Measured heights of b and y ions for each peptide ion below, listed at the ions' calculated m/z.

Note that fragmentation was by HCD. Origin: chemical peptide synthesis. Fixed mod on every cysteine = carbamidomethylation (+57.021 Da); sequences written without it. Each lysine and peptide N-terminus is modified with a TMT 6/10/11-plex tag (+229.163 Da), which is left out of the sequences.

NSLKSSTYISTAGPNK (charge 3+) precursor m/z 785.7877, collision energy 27
294.19 17 y3++
322.70 6 y4++
344.21 5 b1
358.22 4 y5++
376.28 10 y1
408.74 2 y6++
431.25 2 b2
451.30 7 b4++
452.26 4 y7++
490.32 2 y2
494.81 4 b5++
508.80 2 y8++
538.33 10 b6++
544.33 3 b3
587.37 54 y3
588.85 26 b7++
644.39 94 y4
670.38 65 b8++
715.43 34 y5
726.93 100 b9++
770.44 60 b10++
816.48 21 y6
820.97 49 b11++
856.49 70 b12++
885.00 52 b13++
903.51 36 y7
906.52 3 y13++
963.06 2 y14++
990.54 3 b15++
1006.58 3 y15++
1016.59 8 y8
1179.66 3 y9

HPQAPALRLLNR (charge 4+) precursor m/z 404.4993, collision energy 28
175.12 4 y1
184.12 7 b1++
289.16 1 y2
296.67 21 b3++
318.21 7 y8+++
332.19 8 b4++
367.23 66 b1
392.76 1 y6++
402.25 2 y3
405.25 13 b9+++
416.24 3 b6++
416.92 100 y11+++
428.28 4 y7++
476.81 47 y8++
512.32 48 y9++
515.33 2 y4
576.35 24 y10++
624.88 6 y11++

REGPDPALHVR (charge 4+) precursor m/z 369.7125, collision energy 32
175.12 11 y1
206.13 14 y3++
258.16 1 b2++
262.67 2 y4++
274.19 15 y2
286.67 6 b3++
335.20 2 b4++
346.71 6 y6++
392.71 100 b5++
411.25 25 y3
441.24 16 b6++
476.76 18 b7++
524.33 13 y4
533.30 3 b8++
595.37 9 y5
692.42 2 y6
784.42 2 b5
952.50 1 b7

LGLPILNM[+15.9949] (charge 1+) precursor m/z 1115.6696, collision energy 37
166.05 6 y1
280.10 9 y2
343.25 30 b1
393.18 4 y3
400.28 100 b2
513.36 92 b3
603.32 3 y5
610.41 12 b4
723.50 15 b5
836.58 4 b6

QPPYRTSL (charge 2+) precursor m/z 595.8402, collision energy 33
132.10 2 y1
219.13 6 y2
320.18 2 y3
358.23 100 b1
417.23 5 y7++
436.25 15 b5++
455.28 4 b2
476.28 1 y4
486.78 3 b6++
530.29 6 b7++
715.40 5 b4
736.40 4 y6
833.45 71 y7

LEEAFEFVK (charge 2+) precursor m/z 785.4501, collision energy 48
343.25 66 b1
376.28 71 y1
472.30 85 b2
475.34 23 y2
601.34 100 b3
622.41 19 y3
672.38 73 b4
751.46 7 y4
819.45 34 b5
898.52 5 y5
948.49 33 b6
969.56 2 y6
1095.56 6 b7

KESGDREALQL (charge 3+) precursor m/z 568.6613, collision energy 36
132.10 25 y1
260.16 14 y2
294.22 18 b1++
358.74 35 b2++
402.26 6 b3++
430.77 4 b4++
488.28 100 b5++
630.85 22 b7++
666.37 37 b8++
722.91 61 b9++
729.43 41 y6
786.94 39 b10++
901.47 12 y8
975.55 6 b5
988.51 33 y9
1117.55 22 y10

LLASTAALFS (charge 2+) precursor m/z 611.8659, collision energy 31
253.12 30 y2
343.25 2 b1
456.34 3 b2
527.38 4 b3
614.41 3 b4
715.46 11 b5
786.49 25 b6
857.53 100 b7
970.61 40 b8

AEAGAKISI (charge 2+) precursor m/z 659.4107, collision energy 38
219.13 3 y2
301.21 58 b1
430.25 74 b2
493.81 100 b6++
501.29 32 b3
550.35 54 b7++
558.31 24 b4
593.86 37 b8++
629.35 37 b5
689.48 16 y4
760.51 10 y5
817.53 27 y6
888.57 30 y7
1017.61 20 y8

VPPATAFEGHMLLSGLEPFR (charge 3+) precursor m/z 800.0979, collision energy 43
175.12 35 y1
322.19 4 y2
329.24 100 b1
403.21 10 y7++
419.24 83 y3
426.29 12 b2
548.28 5 y4
594.38 23 b4
618.83 20 b10++
661.37 6 y5
684.35 6 b11++
695.43 20 b5
718.39 13 y6
766.47 36 b6
805.42 45 y7
913.53 17 b7
918.50 38 y8
1031.59 42 y9
1042.58 22 b8
1099.60 31 b9
1162.63 37 y10
1299.69 7 y11
1356.71 13 y12
1485.75 5 y13

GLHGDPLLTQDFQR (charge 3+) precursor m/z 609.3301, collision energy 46
175.12 19 y1
269.17 36 b3++
287.19 27 b1
297.68 15 b4++
303.18 4 y2
355.20 100 b5++
400.28 61 b2
403.72 4 b6++
450.25 23 y3
537.33 7 b3
565.27 4 y4
594.36 4 b4
693.33 3 y5
709.38 25 b5
794.38 8 y6
907.46 6 y7
1020.55 2 y8
1117.60 1 y9

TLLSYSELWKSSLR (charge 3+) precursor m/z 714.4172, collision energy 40
175.12 100 y1
288.20 12 y2
331.22 83 b1
375.24 11 y3
410.27 6 y5++
444.30 83 b2
462.27 33 y4
503.31 14 y6++
557.39 76 b3
559.85 49 y7++
624.37 4 y8++
644.42 85 b4
667.89 10 y9++
749.42 15 y10++
792.93 34 y11++
807.48 35 b5
819.52 26 y5
840.49 20 b10++
849.47 43 y12++
884.01 11 b11++
894.51 30 b6
906.02 30 y13++
927.52 12 b12++
984.07 23 b13++
1005.60 43 y6
1023.56 61 b7
1118.69 27 y7
1136.64 33 b8
1247.73 12 y8
1322.72 7 b9
1334.76 27 y9
1497.83 14 y10
1584.86 29 y11
1697.94 7 y12